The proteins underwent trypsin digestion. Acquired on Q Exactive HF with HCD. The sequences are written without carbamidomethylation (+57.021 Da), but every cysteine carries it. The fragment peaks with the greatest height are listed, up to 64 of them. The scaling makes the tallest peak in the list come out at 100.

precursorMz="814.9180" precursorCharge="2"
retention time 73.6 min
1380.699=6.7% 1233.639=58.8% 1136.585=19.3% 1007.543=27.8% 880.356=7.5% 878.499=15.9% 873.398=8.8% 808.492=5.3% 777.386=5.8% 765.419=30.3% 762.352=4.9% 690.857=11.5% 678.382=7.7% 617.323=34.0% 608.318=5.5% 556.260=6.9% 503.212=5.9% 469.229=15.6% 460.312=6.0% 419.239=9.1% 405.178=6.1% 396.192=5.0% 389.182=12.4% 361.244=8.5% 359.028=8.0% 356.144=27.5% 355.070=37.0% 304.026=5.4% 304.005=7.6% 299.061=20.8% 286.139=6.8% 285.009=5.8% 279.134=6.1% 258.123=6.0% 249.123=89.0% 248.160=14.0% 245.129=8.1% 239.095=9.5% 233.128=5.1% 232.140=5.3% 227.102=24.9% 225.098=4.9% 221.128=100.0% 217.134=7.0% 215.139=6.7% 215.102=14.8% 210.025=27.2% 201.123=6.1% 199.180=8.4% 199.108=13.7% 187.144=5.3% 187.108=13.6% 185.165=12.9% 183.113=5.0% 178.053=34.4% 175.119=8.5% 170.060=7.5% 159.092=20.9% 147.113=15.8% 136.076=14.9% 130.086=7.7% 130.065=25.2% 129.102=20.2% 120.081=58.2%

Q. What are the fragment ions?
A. 120.08: immonium F, 129.10: y1-H2O, 130.09: y1-NH3, 147.11: y1, 183.11: int. IS-H2O, 187.14: int. LT-CO, 199.11: int. PE-CO, 201.12: int. IS, 215.14: int. LT, 217.13: int. FP-CO, 221.13: a2, 227.10: int. PE, 245.13: int. FP, 248.16: y2, 249.12: b2, 356.14: int. PEE, 361.24: y3, 396.19: b3, 405.18: int. SSMV, 460.31: y4, 469.23: int. PEEI, 503.21: int. FPEE, 556.26: int. PEEIS, 608.32: y11-H2O^2, 617.32: y11^2, 678.38: y6, 690.86: y12^2, 765.42: y7, 878.50: y8, 1007.54: y9, 1136.59: y10, 1233.64: y11, 1380.70: y12

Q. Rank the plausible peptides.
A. TFFPEEISSMVLTK
Estimated probability: 99%
Competing matches: none close